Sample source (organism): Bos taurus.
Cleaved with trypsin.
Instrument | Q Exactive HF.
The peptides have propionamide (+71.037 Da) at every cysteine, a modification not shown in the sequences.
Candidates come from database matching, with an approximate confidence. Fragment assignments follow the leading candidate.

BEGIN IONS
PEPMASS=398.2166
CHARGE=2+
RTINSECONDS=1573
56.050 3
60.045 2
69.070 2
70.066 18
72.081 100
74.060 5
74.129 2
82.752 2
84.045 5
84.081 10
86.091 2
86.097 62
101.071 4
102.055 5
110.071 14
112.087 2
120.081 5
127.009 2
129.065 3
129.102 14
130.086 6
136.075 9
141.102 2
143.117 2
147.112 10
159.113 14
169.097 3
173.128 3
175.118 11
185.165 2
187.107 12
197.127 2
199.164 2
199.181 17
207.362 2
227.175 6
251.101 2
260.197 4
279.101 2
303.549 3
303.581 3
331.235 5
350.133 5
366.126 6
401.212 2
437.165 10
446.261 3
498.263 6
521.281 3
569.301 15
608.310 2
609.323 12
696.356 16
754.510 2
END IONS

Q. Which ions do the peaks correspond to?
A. 147.112: y1, 260.197: y2, 331.235: y3, 446.261: y4, 609.323: y5, 696.356: y6, 187.107: b2, 129.102: y1-H2O, 130.086: y1-NH3, 169.097: b2-H2O, 159.113: a2, 251.101: int SY, 350.133: int YDA, 437.165: int SYDA, 60.045: immonium S, 72.081: immonium V, 84.081: immonium K-NH3, 86.097: immonium L/I, 136.075: immonium Y

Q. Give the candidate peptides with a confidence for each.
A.
  VSYDAIK [99%]